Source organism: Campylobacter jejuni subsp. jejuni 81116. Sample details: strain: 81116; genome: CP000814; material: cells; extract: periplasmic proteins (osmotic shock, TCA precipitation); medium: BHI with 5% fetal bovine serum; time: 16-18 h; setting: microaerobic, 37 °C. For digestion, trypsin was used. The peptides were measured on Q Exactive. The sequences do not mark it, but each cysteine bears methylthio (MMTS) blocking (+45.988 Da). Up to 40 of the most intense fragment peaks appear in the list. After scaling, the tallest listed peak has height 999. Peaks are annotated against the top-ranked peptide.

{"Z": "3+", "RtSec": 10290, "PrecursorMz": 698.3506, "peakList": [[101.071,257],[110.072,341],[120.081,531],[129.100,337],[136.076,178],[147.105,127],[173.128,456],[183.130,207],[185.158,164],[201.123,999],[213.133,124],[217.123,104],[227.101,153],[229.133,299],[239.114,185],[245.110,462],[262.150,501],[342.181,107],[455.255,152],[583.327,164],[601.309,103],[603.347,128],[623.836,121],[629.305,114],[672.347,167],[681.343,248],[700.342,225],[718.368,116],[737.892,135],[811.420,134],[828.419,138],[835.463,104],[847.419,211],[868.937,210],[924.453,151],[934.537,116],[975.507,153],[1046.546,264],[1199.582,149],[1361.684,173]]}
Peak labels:
- y2, 262.150
- y5, 603.347
- y6, 718.368
- y7, 847.419
- y8, 975.507
- y9, 1046.546
- y11²⁺, 623.836
- y12, 1361.684
- y12²⁺, 681.343
- y13²⁺, 737.892
- y14²⁺, 811.420
- y15²⁺, 868.937
- y12-H2O²⁺, 672.347
- y16-NH3²⁺, 924.453
- a2, 201.123
- Q immonium, 101.071
- F immonium, 120.081
First choice: DLQDFIDSLAKEDLIDSR
Confidence in the match: 99%
Calculated monoisotopic mass: 2092.0324 Da
Mass error: -1.2 ppm
Intensity explained: 50%
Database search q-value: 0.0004
Measured neutral mass: 2092.030 Da
Order not shown by the fragments: D1-Q3, S8-L9, L14-D16, S17-R18